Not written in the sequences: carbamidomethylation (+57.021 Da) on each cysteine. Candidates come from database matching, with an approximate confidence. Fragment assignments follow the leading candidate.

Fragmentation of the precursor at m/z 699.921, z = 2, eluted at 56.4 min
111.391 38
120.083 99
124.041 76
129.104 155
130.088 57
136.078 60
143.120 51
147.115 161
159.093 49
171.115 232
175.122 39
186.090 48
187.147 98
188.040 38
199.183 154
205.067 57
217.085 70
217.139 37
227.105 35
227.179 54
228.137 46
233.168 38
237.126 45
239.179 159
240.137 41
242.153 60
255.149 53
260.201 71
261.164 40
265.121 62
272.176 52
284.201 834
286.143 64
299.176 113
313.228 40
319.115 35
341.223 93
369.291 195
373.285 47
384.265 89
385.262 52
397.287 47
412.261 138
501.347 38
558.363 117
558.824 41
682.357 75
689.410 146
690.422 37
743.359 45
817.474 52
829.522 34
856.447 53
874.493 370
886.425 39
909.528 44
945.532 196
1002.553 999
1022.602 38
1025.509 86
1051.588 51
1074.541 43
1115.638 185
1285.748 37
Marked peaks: 147.115 -> y1 +K | 260.201 -> y2 +L | 373.285 -> y3 +L | 501.347 -> y5 +GA | 558.363 -> y6 +G | 689.410 -> y7 +M | 817.474 -> y8 +Q | 874.493 -> y9 +G | 945.532 -> y10 +A | 1002.553 -> y11 +G | 1115.638 -> y12 +I | 1285.748 -> y14 +GL | 171.115 -> b2 +IG | 284.201 -> b3 +L | 397.287 -> b4 +I | 129.104 -> y1-H2O | 130.088 -> y1-NH3 | 143.120 -> a2 | 369.291 -> a4 | 186.090 -> internal GQ | 199.183 -> internal LI-CO | 227.179 -> internal LI | 242.153 -> internal IGA | 299.176 -> internal IGAG | 341.223 -> internal GLIG
Candidate: IGLIGAGQMGGALLK, probability 99%
Calculated mass: 1397.8065 Da
Explained intensity: 67%
Backbone bonds with an ion: 13 of 14
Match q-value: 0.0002
Source protein: Pyrroline-5-carboxylate reductase (proC, A0AAW8RBQ0)
Precursor neutral mass: 1397.827 Da
Residues the ladder does not order: G11-A12

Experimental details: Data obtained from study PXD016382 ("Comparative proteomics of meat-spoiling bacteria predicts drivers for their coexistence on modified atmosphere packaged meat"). Recorded for this sample: material: bacterial cells; medium: meat simulation medium; time: exponential growth phase. The protein sample was treated with trypsin for digestion. MS/MS on Q Exactive HF-X, fragmentation by HCD.